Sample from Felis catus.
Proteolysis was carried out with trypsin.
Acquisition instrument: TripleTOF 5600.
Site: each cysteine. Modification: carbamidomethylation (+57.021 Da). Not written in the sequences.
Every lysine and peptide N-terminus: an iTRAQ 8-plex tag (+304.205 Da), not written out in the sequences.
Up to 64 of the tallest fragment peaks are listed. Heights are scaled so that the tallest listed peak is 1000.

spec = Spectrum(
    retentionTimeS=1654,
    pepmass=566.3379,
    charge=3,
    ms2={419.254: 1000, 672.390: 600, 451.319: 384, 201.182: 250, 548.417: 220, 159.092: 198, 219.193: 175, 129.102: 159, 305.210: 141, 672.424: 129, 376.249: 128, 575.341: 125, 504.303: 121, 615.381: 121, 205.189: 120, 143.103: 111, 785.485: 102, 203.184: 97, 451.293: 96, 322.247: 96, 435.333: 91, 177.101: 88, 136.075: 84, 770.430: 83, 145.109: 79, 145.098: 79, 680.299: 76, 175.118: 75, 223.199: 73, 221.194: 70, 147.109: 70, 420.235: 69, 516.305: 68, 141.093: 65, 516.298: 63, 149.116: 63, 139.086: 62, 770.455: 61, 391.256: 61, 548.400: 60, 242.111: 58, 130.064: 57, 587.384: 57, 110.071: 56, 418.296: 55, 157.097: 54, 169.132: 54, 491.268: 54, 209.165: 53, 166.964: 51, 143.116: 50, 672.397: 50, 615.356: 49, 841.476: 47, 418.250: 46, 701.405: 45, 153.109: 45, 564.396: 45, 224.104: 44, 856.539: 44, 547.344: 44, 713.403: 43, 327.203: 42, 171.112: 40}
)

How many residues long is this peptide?
Length: 11 residues.

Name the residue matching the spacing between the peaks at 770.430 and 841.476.
The step is 71.046; alanine (A) has residue mass 71.037 and matches it.

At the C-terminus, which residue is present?
It is lysine (K).

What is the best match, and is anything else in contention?
NPVGIAAGFDK (prob. 0.90)

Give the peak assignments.
tag ion	305.21
a1	391.26
b1	419.25
y1	451.32
y7-H2O++	504.30
b2	516.31
a3	587.38
b3	615.38
b4	672.40
y3	713.40
y4	770.43
b5	785.49
y5	841.48

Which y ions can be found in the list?
y1, y3, y4 and y5.

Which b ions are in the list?
b1, b2, b3, b4 and b5.

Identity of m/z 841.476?
m/z 841.476 corresponds to y5, i.e. the last 5 residues (AGFDK), charge 1+.

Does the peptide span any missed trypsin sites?
The peptide contains none.